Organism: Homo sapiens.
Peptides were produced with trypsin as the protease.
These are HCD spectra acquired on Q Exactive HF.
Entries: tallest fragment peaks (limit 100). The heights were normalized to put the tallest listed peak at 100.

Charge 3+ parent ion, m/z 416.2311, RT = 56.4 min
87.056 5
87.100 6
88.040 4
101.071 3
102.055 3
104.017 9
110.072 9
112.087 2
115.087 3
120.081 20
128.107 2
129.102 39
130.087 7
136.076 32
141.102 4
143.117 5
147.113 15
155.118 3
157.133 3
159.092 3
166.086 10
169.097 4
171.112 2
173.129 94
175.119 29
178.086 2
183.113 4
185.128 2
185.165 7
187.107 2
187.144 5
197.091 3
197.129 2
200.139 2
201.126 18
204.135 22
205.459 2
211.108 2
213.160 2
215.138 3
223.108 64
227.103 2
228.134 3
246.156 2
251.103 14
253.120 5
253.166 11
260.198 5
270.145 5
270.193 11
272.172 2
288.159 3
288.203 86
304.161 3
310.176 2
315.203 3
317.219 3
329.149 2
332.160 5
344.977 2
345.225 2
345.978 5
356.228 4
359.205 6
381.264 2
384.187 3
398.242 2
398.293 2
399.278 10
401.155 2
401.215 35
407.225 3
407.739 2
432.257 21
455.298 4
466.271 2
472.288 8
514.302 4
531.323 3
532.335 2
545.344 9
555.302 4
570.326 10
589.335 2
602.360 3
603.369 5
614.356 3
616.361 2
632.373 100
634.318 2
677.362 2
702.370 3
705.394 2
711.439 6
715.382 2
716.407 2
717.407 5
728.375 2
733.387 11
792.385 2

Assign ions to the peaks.
175.119 y1, 304.161 y2, 401.215 y3, 514.302 y4, 677.362 y5, 792.385 y6, 356.228 b4, 455.298 b5, 570.326 b6, 733.387 b7, 384.187 y3-NH3, 169.097 b2-NH3, 715.382 b7-H2O, 705.394 a7, 88.040 immonium D, 102.055 immonium E, 112.087 immonium R-NH3, 136.076 immonium Y

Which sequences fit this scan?
KGVAVDYLPER - 99%

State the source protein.
Prolyl 4-hydroxylase subunit alpha-1 (P4HA1, P13674), residues 276 to 286.

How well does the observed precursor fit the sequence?
Error -0.2 ppm vs. calculated m/z 416.2312.

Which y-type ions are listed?
y1, y2, y3, y4, y5 and y6.